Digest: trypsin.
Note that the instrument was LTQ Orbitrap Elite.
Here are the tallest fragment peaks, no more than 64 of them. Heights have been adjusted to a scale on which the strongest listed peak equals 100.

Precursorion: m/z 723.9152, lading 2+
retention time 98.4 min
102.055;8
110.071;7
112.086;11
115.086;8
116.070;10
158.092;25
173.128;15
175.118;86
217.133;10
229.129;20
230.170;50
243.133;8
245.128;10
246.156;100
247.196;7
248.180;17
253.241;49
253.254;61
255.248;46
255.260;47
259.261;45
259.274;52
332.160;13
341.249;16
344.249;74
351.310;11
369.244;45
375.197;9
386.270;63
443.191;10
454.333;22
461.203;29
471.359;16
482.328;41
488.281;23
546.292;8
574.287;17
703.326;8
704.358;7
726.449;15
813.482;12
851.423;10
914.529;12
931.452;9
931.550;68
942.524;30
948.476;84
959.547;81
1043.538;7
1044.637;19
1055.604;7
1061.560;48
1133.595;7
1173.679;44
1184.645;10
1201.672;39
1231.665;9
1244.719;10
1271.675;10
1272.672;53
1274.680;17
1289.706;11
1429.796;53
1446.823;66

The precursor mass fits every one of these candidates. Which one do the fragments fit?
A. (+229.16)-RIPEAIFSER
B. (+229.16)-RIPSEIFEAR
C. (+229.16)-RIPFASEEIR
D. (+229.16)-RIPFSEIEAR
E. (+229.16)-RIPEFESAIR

D = (+229.16)-RIPFSEIEAR. The counts of b and y ions that match are 5 for A, 8 for B, 7 for C, 11 for D and 5 for E.

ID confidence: 99%
Labelled peaks: 175.118 y1 | 246.156 y2 | 375.197 y3 | 488.281 y4 | 704.358 y6 | 851.423 y7 | 948.476 y8 | 1061.560 y9 | 386.270 b1 | 959.547 b6 | 1201.672 b8 | 158.092 y1-NH3 | 229.129 y2-NH3 | 931.452 y8-NH3 | 482.328 b2-NH3 | 726.449 b4-NH3 | 813.482 b5-NH3 | 942.524 b6-NH3 | 1055.604 b7-NH3 | 1184.645 b8-NH3 | 471.359 a2 | 931.550 a6 | 1173.679 a8 | 1446.823 prec | 217.133 PF-CO internal | 243.133 EI internal | 245.128 PF internal | 332.160 PFS internal | 461.203 PFSE internal | 574.287 PFSEI internal | 703.326 PFSEIE internal | 102.055 immonium E | 112.086 immonium R-NH3 | 230.170 intact tag